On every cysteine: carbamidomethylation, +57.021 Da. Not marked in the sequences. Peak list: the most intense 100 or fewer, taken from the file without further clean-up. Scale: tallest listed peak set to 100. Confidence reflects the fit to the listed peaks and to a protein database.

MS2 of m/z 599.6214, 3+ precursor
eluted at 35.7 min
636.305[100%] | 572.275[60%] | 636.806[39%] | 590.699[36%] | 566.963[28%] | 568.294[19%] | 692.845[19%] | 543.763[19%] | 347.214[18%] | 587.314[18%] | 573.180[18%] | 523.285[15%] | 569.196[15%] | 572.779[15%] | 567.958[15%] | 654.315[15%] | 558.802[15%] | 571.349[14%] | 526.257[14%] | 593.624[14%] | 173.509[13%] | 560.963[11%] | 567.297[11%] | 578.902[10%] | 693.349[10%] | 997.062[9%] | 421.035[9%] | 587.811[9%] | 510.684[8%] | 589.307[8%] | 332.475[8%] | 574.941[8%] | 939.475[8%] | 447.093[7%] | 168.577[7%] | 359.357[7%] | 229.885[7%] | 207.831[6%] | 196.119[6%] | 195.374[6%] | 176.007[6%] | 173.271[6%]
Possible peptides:
1) GPEELGAGPES(+79.97)PPRAPR 90%
PTMs: phosphorylation on S11
Molecular formula: C73H118N23O28P
Theoretical neutral mass: 1795.8254 Da
Bonds covered: 5 of 16
Organism: Homo sapiens
Precursor neutral mass: 1795.842 Da
Residues the ladder does not order: G1-E4, G6-A7, P9-S11, P12-R17
Peak annotations:
| m/z | ion |
|---|---|
| 347.214 | y6++ |
| 523.285 | y10-H3PO4++ |
| 526.257 | b5 |
| 543.763 | y9++ |
| 558.802 | y11-H3PO4++ |
| 566.963 | p-H3PO4+++ |
| 567.297 | p-H3PO4+++ 13C |
| 572.275 | y10++ |
| 572.779 | y10++ 13C |
| 587.314 | y12-H3PO4++ |
| 587.811 | y12-H3PO4++ 13C |
| 636.305 | y12++ |
| 636.806 | y12++ 13C |
| 654.315 | b7 |
| 692.845 | y13++ |
| 693.349 | y13++ 13C |

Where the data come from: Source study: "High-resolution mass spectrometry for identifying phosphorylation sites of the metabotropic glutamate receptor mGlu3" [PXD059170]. The material is from Homo sapiens. Experimental condition: strain: HEK293F; material: purified mGlu3-beta-arrestin1-scFv30 protein complex; genotype: co-expression of FLAG-mGlu3, beta-arrestin1-scFv30 and GRK2; medium: SMM293-TII expression medium; time: 48 h post-transfection; extract: Fe-NTA phosphopeptide enrichment of tryptic digest. The proteins underwent trypsin digestion. Which instrument and fragmentation? Orbitrap Fusion and CID.